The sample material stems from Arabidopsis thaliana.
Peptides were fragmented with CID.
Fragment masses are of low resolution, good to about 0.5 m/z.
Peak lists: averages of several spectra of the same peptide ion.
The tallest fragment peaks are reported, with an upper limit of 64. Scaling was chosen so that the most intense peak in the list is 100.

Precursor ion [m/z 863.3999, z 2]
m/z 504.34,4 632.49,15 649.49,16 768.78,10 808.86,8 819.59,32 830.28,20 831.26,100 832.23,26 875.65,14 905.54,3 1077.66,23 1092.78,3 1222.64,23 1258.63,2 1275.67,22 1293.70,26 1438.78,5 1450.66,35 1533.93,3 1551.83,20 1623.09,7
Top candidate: [Dimethyl]-GLAYDTSDDQQDITR, 0.98
Formula: C71H112N20O30; Intensity explained: 49%; Stretches of unproven order: G1-Y4, D5-T6, S7-D8, D9-Q10, D12-I13
Fragment ions:
- y4, 504.34
- y5, 632.49
- b6, 649.49
- y7, 875.65
- y9, 1077.66
- b11, 1222.64
- y11-H2O, 1275.67
- y11, 1293.70
- y12-H2O, 1438.78
- b13, 1450.66
- b14-H2O, 1533.93
- b14, 1551.83